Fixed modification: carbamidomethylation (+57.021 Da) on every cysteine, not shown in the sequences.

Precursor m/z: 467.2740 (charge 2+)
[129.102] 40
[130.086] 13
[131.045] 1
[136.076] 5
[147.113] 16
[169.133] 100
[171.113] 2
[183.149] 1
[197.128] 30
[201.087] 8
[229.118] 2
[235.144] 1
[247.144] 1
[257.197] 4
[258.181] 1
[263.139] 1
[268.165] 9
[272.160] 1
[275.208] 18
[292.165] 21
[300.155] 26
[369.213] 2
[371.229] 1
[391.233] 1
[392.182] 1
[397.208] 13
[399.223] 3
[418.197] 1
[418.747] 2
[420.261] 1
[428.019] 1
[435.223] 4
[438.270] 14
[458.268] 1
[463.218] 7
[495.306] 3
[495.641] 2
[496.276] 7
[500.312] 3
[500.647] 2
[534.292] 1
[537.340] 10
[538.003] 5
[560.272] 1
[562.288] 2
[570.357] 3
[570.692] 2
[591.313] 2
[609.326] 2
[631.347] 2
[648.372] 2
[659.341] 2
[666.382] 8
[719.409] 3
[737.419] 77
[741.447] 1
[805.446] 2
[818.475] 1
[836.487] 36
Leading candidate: PVAEVYKK [99%]
PTMs: none; Calculated mass: 932.5331 Da; Cleavages seen: 7 of 7; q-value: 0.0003; Specificity: one end was not made by the enzyme
Ions assigned:
[129.102] 40 (y1-H2O)
[130.086] 13 (y1-NH3)
[131.045] 1 (n/a)
[136.076] 5 (Imm-Y)
[147.113] 16 (y1)
[169.133] 100 (a2)
[171.113] 2 (VA internal)
[183.149] 1 (n/a)
[197.128] 30 (b2)
[201.087] 8 (AE internal)
[229.118] 2 (EV internal)
[235.144] 1 (VY-CO internal)
[247.144] 1 (n/a)
[257.197] 4 (y2-H2O)
[258.181] 1 (y2-NH3)
[263.139] 1 (VY internal)
[268.165] 9 (b3)
[272.160] 1 (n/a)
[275.208] 18 (y2)
[292.165] 21 (YK internal)
[300.155] 26 (VAE internal)
[369.213] 2 (y6++)
[371.229] 1 (n/a)
[391.233] 1 (VYK internal)
[392.182] 1 (EVY internal)
[397.208] 13 (b4)
[399.223] 3 (VAEV internal)
[418.197] 1 (n/a)
[418.747] 2 (y7++)
[420.261] 1 (y3-H2O)
[428.019] 1 (n/a)
[435.223] 4 (n/a)
[438.270] 14 (y3)
[458.268] 1 (prec-H2O++)
[463.218] 7 (AEVY internal)
[495.306] 3 (n/a)
[495.641] 2 (n/a)
[496.276] 7 (b5)
[500.312] 3 (n/a)
[500.647] 2 (n/a)
[534.292] 1 (n/a)
[537.340] 10 (y4)
[538.003] 5 (n/a)
[560.272] 1 (n/a)
[562.288] 2 (n/a)
[570.357] 3 (n/a)
[570.692] 2 (n/a)
[591.313] 2 (n/a)
[609.326] 2 (n/a)
[631.347] 2 (a6)
[648.372] 2 (y5-H2O)
[659.341] 2 (b6)
[666.382] 8 (y5)
[719.409] 3 (y6-H2O)
[737.419] 77 (y6)
[741.447] 1 (n/a)
[805.446] 2 (n/a)
[818.475] 1 (y7-H2O)
[836.487] 36 (y7)

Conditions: Enzyme: trypsin. The instrument was Orbitrap Exploris 480, and the fragmentation method was HCD.